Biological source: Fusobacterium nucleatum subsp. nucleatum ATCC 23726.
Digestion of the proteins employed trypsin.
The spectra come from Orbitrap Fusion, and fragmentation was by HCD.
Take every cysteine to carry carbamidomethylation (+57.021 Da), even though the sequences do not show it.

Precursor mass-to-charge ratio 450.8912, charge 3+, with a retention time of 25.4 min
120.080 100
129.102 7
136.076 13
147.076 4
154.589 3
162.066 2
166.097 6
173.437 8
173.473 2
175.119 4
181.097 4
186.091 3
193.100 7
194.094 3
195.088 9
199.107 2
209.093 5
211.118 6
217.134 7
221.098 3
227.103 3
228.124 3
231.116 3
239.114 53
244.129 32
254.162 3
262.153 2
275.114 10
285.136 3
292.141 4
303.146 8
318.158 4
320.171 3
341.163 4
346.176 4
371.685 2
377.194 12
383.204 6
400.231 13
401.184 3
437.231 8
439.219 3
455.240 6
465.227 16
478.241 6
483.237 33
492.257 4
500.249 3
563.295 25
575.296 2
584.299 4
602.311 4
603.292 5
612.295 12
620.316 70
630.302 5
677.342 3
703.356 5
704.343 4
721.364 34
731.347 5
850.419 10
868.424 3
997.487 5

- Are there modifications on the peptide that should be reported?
  Modifications to report: none.

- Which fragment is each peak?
  147.076 y1; 244.129 y2; 400.231 y3; 563.295 y4; 620.316 y5; 721.364 y6; 868.424 y7; 239.114 b2; 483.237 b4; 630.302 b5; 731.347 b6; 227.103 y2-NH3; 383.204 y3-NH3; 603.292 y5-NH3; 703.356 y6-H2O; 704.343 y6-NH3; 850.419 y7-H2O; 997.487 y8-H2O; 318.158 b3-H2O; 465.227 b4-H2O; 612.295 b5-H2O; 211.118 a2; 455.240 a4; 602.311 a5; 181.097 int. TP-H2O; 199.107 int. TP; 254.162 int. RP; 320.171 int. YR; 346.176 int. TPF; 377.194 int. GYR; 478.241 int. TGYR; 120.080 immonium F; 136.076 immonium Y

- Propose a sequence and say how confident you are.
  HTPFFTGYRPQ
Conf.: 0.99

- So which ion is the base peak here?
  mz=120.080; ion=immonium F; description=the immonium ion of phenylalanine